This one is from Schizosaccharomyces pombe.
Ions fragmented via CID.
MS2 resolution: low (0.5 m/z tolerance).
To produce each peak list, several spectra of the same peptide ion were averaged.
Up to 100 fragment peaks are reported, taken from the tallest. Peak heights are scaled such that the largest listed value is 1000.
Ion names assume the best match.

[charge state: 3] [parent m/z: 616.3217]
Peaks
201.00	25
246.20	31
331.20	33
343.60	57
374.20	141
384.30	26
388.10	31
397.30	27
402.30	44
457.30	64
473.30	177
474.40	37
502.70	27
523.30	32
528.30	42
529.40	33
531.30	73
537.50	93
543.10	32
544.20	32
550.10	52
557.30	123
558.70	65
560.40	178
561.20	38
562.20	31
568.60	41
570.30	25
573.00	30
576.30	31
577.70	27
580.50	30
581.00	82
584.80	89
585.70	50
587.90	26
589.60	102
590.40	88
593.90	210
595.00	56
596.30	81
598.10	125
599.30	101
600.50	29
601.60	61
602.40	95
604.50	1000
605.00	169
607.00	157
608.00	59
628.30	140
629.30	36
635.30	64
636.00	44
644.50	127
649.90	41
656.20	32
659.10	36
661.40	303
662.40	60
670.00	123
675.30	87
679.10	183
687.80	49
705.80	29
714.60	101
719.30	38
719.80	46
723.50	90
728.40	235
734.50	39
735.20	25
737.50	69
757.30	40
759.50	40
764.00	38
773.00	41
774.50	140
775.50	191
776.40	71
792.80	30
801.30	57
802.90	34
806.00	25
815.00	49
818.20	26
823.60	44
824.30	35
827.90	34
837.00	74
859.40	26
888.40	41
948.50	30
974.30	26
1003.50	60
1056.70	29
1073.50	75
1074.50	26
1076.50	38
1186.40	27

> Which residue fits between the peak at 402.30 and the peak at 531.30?
The spacing comes out at 129.00. That corresponds to glutamate (E), residue mass 129.04.

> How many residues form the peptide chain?
17 residues long.

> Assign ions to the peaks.
246.20 -> y2 +AR, 374.20 -> y3 +Q, 473.30 -> y4 +V, 560.40 -> y5 +S, 661.40 -> y6 +T, 774.50 -> y7 +L, 723.50 -> y13^2+, 773.00 -> y14^2+ +V, 823.60 -> y15^2+ +T, 402.30 -> b4, 531.30 -> b5 +E, 859.40 -> b8 +SLQ, 1073.50 -> b10 +DV, 537.50 -> b10^2+, 593.90 -> b11^2+ +L, 644.50 -> b12^2+ +T, 714.60 -> y13-H2O^2+, 584.80 -> b11-H2O^2+, 679.10 -> b13-H2O^2+, 728.40 -> b14-H2O^2+, 474.40 -> y4 isotope, 662.40 -> y6 isotope, 1074.50 -> b10 isotope

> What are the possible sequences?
{"SNTVESLQDVLTSVQAR": 0.99}

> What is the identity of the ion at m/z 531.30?
At m/z 531.30: b5, corresponding to the first 5 residues (SNTVE), charge 1+.